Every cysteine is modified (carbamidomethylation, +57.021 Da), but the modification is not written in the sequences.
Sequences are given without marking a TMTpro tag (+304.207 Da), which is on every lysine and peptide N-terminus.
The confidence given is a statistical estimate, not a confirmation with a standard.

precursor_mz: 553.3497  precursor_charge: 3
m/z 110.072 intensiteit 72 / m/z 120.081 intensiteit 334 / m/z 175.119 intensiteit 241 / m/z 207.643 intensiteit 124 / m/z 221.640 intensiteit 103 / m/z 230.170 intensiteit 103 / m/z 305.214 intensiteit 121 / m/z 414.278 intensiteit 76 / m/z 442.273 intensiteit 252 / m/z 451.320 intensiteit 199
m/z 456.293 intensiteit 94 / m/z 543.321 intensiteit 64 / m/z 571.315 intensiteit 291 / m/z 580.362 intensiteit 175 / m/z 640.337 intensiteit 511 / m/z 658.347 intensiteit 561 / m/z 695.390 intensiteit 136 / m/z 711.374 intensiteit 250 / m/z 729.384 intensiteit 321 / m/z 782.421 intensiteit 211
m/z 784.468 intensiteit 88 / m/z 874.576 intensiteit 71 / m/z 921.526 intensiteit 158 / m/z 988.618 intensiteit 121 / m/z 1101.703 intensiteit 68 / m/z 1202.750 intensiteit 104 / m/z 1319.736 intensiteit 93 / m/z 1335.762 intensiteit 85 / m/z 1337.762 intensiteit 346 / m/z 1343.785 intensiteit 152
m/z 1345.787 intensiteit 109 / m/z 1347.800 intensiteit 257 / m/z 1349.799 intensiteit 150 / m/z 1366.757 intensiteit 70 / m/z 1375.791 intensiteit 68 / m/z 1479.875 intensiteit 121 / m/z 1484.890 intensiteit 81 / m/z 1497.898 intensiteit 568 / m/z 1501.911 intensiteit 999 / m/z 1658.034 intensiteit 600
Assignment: KHNLTPLAR [highly likely]
PTMs: only the fixed ones
Elemental formula: C62[13C]14H130N18[15N]4O18
Theoretical neutral mass: 1657.0285 Da
Precursor mass error: -0.7 ppm
Backbone bonds with an ion: 6 of 8
Protein match: 3-ketoacyl-CoA thiolase, mitochondrial (ACAA2, A0A9F2QY39)
Protein positions: 270-278
Protein's organism: Python bivittatus
Order not shown by the fragments: P6-A8
Explained peaks:
175.119 y1+
456.293 y4+
784.468 y7+
921.526 y8+
874.576 b2+
988.618 b3+
1101.703 b4+
1202.750 b5+
1658.034 parent+
110.072 Imm-H
305.214 intact tag

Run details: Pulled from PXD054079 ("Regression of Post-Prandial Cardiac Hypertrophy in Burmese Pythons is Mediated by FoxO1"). In terms of species, the sample is from Python bivittatus. Protein cleavage by trypsin. The instrument was Q Exactive HF-X. Processing: isotope clusters collapsed and converted to charge 1; other peaks left as measured.